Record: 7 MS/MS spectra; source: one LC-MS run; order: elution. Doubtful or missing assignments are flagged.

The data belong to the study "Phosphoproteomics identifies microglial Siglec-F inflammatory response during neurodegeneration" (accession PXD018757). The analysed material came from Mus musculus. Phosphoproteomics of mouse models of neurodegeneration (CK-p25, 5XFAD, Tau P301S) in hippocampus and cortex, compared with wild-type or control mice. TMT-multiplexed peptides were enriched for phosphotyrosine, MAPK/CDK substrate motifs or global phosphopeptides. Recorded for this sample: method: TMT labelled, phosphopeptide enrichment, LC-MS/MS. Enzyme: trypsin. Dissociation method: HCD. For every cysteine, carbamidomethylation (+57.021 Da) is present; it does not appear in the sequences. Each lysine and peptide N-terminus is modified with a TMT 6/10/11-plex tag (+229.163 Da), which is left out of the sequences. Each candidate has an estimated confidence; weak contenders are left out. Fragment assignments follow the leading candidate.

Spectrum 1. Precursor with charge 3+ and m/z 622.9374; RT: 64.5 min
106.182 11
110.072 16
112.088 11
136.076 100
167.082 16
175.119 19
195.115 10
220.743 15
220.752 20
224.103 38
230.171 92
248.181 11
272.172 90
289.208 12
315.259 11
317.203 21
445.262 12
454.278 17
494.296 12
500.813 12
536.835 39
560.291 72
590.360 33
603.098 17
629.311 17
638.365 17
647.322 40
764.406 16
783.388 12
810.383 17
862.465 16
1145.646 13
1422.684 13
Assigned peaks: 175.119 -> y1 +R, 272.172 -> y2 +P, 317.203 -> b1 +S, 445.262 -> b2 +Q, 560.291 -> b3 +D, 647.322 -> b4 +S, 810.383 -> b5 +Y, 454.278 -> y4-H3PO4, 638.365 -> y6-H3PO4, 629.311 -> b4-H2O, 289.208 -> a1, 112.088 -> imm(R-NH3), 136.076 -> imm(Y), 230.171 -> cleaved tag
Assignment: SQDSYPGS[Phospho]PSLS[Phospho]PR (confidence 0.95)
Formula: C70[13C]4H118N19[15N]O32P2
Theoretical neutral mass: 1865.7801 Da
Protein's organism: Mus musculus
Neutral mass: 1865.790 Da
Order not shown by the fragments: P6-S12

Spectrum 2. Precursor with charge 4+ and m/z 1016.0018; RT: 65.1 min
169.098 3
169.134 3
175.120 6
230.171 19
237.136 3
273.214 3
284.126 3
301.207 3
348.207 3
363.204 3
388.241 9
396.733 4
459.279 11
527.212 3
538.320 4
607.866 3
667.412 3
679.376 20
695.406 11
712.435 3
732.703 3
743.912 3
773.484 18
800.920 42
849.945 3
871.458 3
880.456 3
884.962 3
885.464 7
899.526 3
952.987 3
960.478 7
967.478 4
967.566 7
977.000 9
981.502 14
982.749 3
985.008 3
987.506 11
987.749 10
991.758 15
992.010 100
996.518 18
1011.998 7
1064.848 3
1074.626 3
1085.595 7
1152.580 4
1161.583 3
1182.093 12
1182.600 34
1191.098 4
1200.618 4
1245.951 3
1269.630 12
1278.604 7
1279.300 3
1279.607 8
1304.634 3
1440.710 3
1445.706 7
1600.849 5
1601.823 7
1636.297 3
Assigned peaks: 175.120 -> y1 +R, 773.484 -> y5, 301.207 -> b1 +A, 388.241 -> b2 +S, 459.279 -> b3 +A, 712.435 -> b5 +PR, 1074.626 -> b9, 679.376 -> b12++ +PAD, 1600.849 -> b15 +GAD, 800.920 -> b15++, 884.962 -> b17++ +PA, 899.526 -> y7-H3PO4, 1085.595 -> y9-H3PO4, 1200.618 -> y10-H3PO4, 1182.093 -> y21-H3PO4++, 1279.607 -> y22-H2O++, 538.320 -> b4-H2O, 695.406 -> b5-NH3, 348.207 -> b5-NH3++, 396.733 -> b6-NH3++, 273.214 -> a1, 284.126 -> int(PAD), 363.204 -> int(PPPA), 527.212 -> int(PADGAD), 230.171 -> cleaved tag, 885.464 -> b17++ isotope
Assignment: ASAPRPPPAPADGADPAPVEESEARPDGEGS[Phospho]PSKGR (confidence 0.90)
Formula: C163[13C]8H273N48[15N]2O62P
Theoretical neutral mass: 4059.9693 Da
Protein's organism: Mus musculus
Neutral mass: 4059.978 Da
Order not shown by the fragments: P4-R5, P6-A9, P10-D12, G13-D15, P16-A17, P18-S31, P32-G35

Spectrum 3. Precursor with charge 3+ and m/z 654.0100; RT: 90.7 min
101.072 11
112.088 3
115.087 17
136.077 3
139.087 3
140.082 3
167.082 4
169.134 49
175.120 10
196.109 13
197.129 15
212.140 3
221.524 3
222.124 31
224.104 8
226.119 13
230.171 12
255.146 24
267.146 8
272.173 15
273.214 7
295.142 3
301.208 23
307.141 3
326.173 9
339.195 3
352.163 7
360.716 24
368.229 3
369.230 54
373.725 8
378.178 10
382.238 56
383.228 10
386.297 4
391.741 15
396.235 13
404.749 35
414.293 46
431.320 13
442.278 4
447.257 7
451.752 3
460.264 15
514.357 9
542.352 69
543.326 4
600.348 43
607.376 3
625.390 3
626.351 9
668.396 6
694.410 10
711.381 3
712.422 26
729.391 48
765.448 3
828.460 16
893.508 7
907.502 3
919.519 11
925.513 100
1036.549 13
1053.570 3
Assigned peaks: 175.120 -> y1 +R, 272.173 -> y2 +P, 442.278 -> y4 +GL, 543.326 -> y5 +T, 600.348 -> y6 +G, 729.391 -> y7 +E, 828.460 -> y8 +V, 925.513 -> y9 +P, 1053.570 -> y10 +Q, 301.208 -> b1 +A, 414.293 -> b2 +L, 542.352 -> b3 +Q, 255.146 -> y2-NH3, 368.229 -> y3-NH3, 711.381 -> y7-H2O, 907.502 -> y9-H2O, 1036.549 -> y10-NH3, 625.390 -> b4-H2O, 712.422 -> b5-H3PO4, 273.214 -> a1, 386.297 -> a2, 514.357 -> a3, 169.134 -> int(PV-CO), 197.129 -> int(PV), 226.119 -> int(PQ), 326.173 -> int(PVE), 101.072 -> imm(Q), 112.088 -> imm(R-NH3), 230.171 -> cleaved tag
Assignment: ALQTS[Phospho]PQPVEGTGLPR (confidence 0.70); or ALQT[Phospho]SPQPVEGTGLPR (confidence 0.30)
Same sequence; the site is what is uncertain.
Protein's organism: Mus musculus
Neutral mass: 1959.008 Da

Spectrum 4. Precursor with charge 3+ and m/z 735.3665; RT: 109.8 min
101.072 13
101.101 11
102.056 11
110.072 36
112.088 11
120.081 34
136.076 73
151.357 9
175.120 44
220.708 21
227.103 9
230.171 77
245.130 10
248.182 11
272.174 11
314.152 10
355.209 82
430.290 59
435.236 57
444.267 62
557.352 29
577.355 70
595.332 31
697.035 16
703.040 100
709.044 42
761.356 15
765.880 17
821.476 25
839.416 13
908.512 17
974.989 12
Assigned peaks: 175.120 -> y1 +R, 272.174 -> y2 +P, 355.209 -> y6++, 430.290 -> b2 +TV, 577.355 -> b3 +F, 821.476 -> b5 +PF, 908.512 -> b6 +S, 595.332 -> y5-NH3, 245.130 -> int(FP), 101.072 -> imm(Q), 102.056 -> imm(E), 112.088 -> imm(R-NH3), 120.081 -> imm(F), 136.076 -> imm(Y), 230.171 -> cleaved tag
Assignment: TVFPFSYQES[Phospho]PPRSPR (confidence 0.85); or TVFPFSY[Phospho]QESPPRSPR (confidence 0.05)
Same sequence; the site is what is uncertain.
Formula: C95[13C]4H148N24[15N]O30P
Theoretical neutral mass: 2203.0666 Da
Protein's organism: Mus musculus
Neutral mass: 2203.078 Da
Order not shown by the fragments: T1-V2, P4-F5, Y7-S10, P11-S14

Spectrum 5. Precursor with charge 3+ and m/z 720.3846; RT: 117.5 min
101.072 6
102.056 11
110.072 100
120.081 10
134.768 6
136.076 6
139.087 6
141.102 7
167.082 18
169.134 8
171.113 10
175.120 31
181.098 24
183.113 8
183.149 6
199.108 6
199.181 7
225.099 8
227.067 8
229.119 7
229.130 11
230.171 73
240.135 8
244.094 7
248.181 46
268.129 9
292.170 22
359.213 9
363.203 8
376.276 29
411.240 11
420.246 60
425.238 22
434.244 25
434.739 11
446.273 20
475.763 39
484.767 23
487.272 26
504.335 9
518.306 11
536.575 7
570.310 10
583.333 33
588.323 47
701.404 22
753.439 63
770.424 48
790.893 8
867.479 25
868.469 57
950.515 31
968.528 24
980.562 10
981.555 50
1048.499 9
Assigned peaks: 175.120 -> y1 +R, 446.273 -> y4 +SIA, 583.333 -> y5 +H, 292.170 -> y5++, 753.439 -> y7 +GL, 867.479 -> y8 +N, 434.244 -> y8++, 980.562 -> y9 +I, 359.213 -> b1 +E, 487.272 -> b2 +Q, 588.323 -> b3 +T, 701.404 -> b4 +L, 229.130 -> y2-NH3, 425.238 -> y8-H2O++, 570.310 -> b3-H2O, 770.424 -> b5-H3PO4, 968.528 -> b7-H3PO4, 1048.499 -> b7-H2O, 171.113 -> int(GL), 181.098 -> int(PT-H2O), 199.108 -> int(PT), 225.099 -> int(HS), 101.072 -> imm(Q), 102.056 -> imm(E), 110.072 -> imm(H), 230.171 -> cleaved tag
Assignment: EQTLS[Phospho]PTIINGLHSIAR (confidence 0.95)
Formula: C88[13C]4H157N25[15N]O31P
Theoretical neutral mass: 2158.1350 Da
Protein's organism: Mus musculus
Neutral mass: 2158.132 Da
Order not shown by the fragments: S5-I8, G11-L12, S14-A16

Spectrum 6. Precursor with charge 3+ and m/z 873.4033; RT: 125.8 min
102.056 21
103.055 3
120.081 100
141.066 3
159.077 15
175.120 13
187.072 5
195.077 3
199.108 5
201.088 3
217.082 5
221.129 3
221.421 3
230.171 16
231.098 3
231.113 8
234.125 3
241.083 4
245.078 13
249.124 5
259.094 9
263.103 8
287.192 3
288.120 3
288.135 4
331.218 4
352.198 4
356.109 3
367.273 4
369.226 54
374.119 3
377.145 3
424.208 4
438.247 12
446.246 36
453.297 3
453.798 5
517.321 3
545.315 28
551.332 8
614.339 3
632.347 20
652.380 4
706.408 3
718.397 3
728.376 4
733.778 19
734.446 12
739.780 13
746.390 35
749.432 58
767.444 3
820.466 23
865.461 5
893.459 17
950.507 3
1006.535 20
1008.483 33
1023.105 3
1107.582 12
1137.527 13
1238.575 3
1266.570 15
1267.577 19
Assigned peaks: 175.120 -> y1 +R, 369.226 -> y3 +PP, 424.208 -> y7++, 331.218 -> b1 +T, 446.246 -> b2 +D, 545.315 -> b3 +V, 632.347 -> b4 +S, 746.390 -> b5 +N, 893.459 -> b6 +F, 1008.483 -> b7 +D, 1137.527 -> b8 +E, 1266.570 -> b9 +E, 352.198 -> y3-NH3, 438.247 -> y4-H3PO4, 551.332 -> y5-H3PO4, 652.380 -> y6-H3PO4, 749.432 -> y7-H3PO4, 820.466 -> y8-H3PO4, 1006.535 -> y10-H3PO4, 1107.582 -> y11-H3PO4, 614.339 -> b4-H2O, 728.376 -> b5-H2O, 517.321 -> a3, 718.397 -> a5, 865.461 -> a6, 1238.575 -> a9, 141.066 -> int(TG-H2O), 159.077 -> int(TG), 187.072 -> int(GE), 199.108 -> int(PT), 201.088 -> int(EA), 217.082 -> int(DE-CO), 221.129 -> int(FT-CO), 231.098 -> int(EE-CO), 231.113 -> int(FT-H2O), 241.083 -> int(EE-H2O), 245.078 -> int(DE), 249.124 -> int(FT), 259.094 -> int(EE), 263.103 -> int(FD), 288.120 -> int(TGE), 356.109 -> int(DEE-H2O), 374.119 -> int(DEE), 377.145 -> int(NFD), 102.056 -> imm(E), 120.081 -> imm(F), 230.171 -> cleaved tag, 1267.577 -> b9 isotope
Assignment: TDVSNFDEEFTGEAPTLS[Phospho]PPR (confidence 0.99)
Formula: C108[13C]4H170N26[15N]O43P
Theoretical neutral mass: 2617.1788 Da
Protein's organism: Mus musculus
Neutral mass: 2617.188 Da
Order not shown by the fragments: F10-A14, P15-S18

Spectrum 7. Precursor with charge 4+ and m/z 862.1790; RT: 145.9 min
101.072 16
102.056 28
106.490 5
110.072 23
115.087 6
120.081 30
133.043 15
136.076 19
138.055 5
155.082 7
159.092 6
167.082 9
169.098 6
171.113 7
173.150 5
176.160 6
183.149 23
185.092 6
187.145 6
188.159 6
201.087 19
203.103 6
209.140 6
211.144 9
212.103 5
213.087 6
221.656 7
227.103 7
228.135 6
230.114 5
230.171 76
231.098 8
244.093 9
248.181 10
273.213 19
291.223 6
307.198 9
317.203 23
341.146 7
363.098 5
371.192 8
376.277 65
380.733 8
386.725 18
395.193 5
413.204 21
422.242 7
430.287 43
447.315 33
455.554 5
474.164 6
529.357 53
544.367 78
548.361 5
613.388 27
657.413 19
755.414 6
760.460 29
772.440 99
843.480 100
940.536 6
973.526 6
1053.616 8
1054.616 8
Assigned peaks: 376.277 -> y1 +K, 447.315 -> y2 +A, 544.367 -> y3 +P, 317.203 -> b1 +S, 430.287 -> b2 +L, 529.357 -> b3 +V, 657.413 -> b4 +Q, 772.440 -> b5 +D, 843.480 -> b6 +A, 940.536 -> b7 +P, 1053.616 -> b8 +L, 613.388 -> y4-H3PO4, 307.198 -> y4-H3PO4++, 760.460 -> y5-H3PO4, 380.733 -> y5-H3PO4++, 755.414 -> b5-NH3, 169.098 -> int(AP), 171.113 -> int(GL), 183.149 -> int(PL-CO), 201.087 -> int(AE), 203.103 -> int(TE-CO), 211.144 -> int(PL), 212.103 -> int(QT-H2O), 213.087 -> int(TE-H2O), 228.135 -> int(VQ), 230.114 -> int(QT), 231.098 -> int(TE), 244.093 -> int(QD), 363.098 -> int(SDC), 371.192 -> int(EGLA), 413.204 -> int(PLSD), 101.072 -> imm(Q), 102.056 -> imm(E), 120.081 -> imm(F), 133.043 -> imm(C(cam)), 230.171 -> cleaved tag, 1054.616 -> b8 isotope
Assignment: SLVQDAPLSDCTETIEGLAEQTFS[Phospho]PAK (confidence 0.99)
Formula: C140[13C]8H240N33[15N]2O54PS
Theoretical neutral mass: 3444.6777 Da
Protein's organism: Mus musculus
Neutral mass: 3444.687 Da
Order not shown by the fragments: S9-S24